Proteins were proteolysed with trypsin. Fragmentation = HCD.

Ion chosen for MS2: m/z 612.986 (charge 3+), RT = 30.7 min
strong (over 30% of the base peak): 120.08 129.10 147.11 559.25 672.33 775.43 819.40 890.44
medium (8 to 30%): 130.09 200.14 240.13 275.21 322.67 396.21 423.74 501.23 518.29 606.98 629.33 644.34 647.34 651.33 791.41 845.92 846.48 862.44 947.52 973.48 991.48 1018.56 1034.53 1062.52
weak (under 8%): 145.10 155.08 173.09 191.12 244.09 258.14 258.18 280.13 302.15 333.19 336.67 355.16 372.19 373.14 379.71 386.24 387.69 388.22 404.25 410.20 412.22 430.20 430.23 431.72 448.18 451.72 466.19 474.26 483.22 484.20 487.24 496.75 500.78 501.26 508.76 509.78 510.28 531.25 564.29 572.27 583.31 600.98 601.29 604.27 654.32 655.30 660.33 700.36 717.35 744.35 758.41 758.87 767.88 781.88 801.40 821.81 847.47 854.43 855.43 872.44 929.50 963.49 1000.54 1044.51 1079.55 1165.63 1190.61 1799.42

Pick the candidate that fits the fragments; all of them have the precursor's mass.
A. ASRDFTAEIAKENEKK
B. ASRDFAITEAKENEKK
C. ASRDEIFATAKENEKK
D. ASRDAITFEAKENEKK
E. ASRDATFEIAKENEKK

ASRDEIFATAKENEKK, listed as C. Ion matches (b and y): 17 for A, 19 for B, 29 for C, 19 for D and 17 for E.

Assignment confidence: 0.99
What each peak is:
m/z 672.33: b6
m/z 129.10: y1-H2O
m/z 120.08: imm F
m/z 559.25: b5
m/z 819.40: b7
m/z 890.44: b8
m/z 147.11: y1
m/z 775.43: y6
m/z 647.34: y5
m/z 947.52: y8
m/z 275.21: y2
m/z 1062.52: b10
m/z 130.09: y1-NH3
m/z 991.48: b9
m/z 518.29: y4
m/z 606.98: precursor-H2O(3+)
m/z 1018.56: y9
m/z 629.33: y5-H2O
m/z 862.44: a8
m/z 423.74: y7(2+)
m/z 240.13: internal KE-H2O
m/z 501.23: internal KENE
m/z 791.41: a7
m/z 1034.53: a10
m/z 644.34: a6
m/z 845.92: b15(2+)
m/z 973.48: b9-H2O
m/z 200.14: internal AK
m/z 651.33: b12-H2O(2+)
m/z 781.88: b14(2+)
m/z 531.25: a5
m/z 474.26: y8(2+)
m/z 388.22: y6(2+)
m/z 717.35: b13(2+)
m/z 963.49: a9
m/z 373.14: internal ENE
m/z 660.33: b12(2+)
m/z 410.20: b7(2+)
m/z 145.10: internal AT-CO
m/z 173.09: internal AT
m/z 430.20: b4
m/z 1190.61: b11
m/z 280.13: b5(2+)
m/z 372.19: internal KEN
m/z 244.09: internal EN
m/z 929.50: y8-H2O
m/z 583.31: y10(2+)
m/z 487.24: b9-H2O(2+)
m/z 336.67: b6(2+)
m/z 404.25: y3
m/z 655.30: b6-NH3
m/z 654.32: b6-H2O
m/z 1044.51: b10-H2O
m/z 1165.63: y10
m/z 155.08: internal AT-H2O
m/z 758.41: y6-NH3
m/z 1000.54: y9-H2O
m/z 258.14: internal KE
m/z 500.78: y9-H2O(2+)
m/z 510.28: y9(2+) M+1
m/z 501.26: y4-NH3
m/z 258.18: y2-NH3
m/z 379.71: y6-NH3(2+)
m/z 509.78: y9(2+)
m/z 386.24: y3-H2O
m/z 430.23: internal TAKE